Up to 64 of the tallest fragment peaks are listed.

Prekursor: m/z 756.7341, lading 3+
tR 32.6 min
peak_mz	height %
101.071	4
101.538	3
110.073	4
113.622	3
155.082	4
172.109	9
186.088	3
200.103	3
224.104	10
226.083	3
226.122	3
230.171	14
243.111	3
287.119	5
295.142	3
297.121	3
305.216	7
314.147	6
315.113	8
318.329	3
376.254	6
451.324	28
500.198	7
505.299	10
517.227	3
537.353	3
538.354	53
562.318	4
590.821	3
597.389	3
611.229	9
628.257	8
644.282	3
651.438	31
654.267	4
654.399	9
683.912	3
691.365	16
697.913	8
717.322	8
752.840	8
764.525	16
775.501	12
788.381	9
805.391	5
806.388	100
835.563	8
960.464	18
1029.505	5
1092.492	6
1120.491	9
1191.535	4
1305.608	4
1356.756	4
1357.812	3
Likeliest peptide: [TMTpro]-AEGEDPGC[Carbamidomethyl]ANQALISK[TMTpro]
Confidence: 0.99
Elemental formula: C83[13C]14H160N22[15N]4O33S
Monoisotopic mass: 2267.1713 Da
Error: +4.0 ppm
Explained intensity: 71%
Backbone bonds with an ion: 13 of 15
From protein: Rho GTPase-activating protein 23 (Arhgap23, Q69ZH9)
Protein positions: 805-820
Species: Mus musculus
Observed mass: 2267.180 Da
Residues whose order the peaks leave open: P6-G7, N10-Q11
Annotated peaks: 101.071 immonium Q, 155.082 internal-PG, 172.109 internal-QA-CO, 186.088 internal-AN, 200.103 internal-QA, 243.111 internal-NQ, 305.216 intact tag, 314.147 internal-ANQ, 315.113 internal-PGC[Carbamidomethyl], 376.254 b1, 451.324 y1, 500.198 internal-PGC[Carbamidomethyl]AN, 505.299 b2, 538.354 y2, 562.318 b3, 628.257 internal-PGC[Carbamidomethyl]ANQ, 651.438 y3, 691.365 b4, 764.525 y4, 788.381 b5-H2O, 806.388 b5, 835.563 y5, 960.464 b7, 1120.491 b8, 1191.535 b9

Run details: Biological source: Mus musculus. Experimental condition: material: medial prefrontal cortex. Digestion enzyme: trypsin. MS used: Orbitrap Fusion Lumos.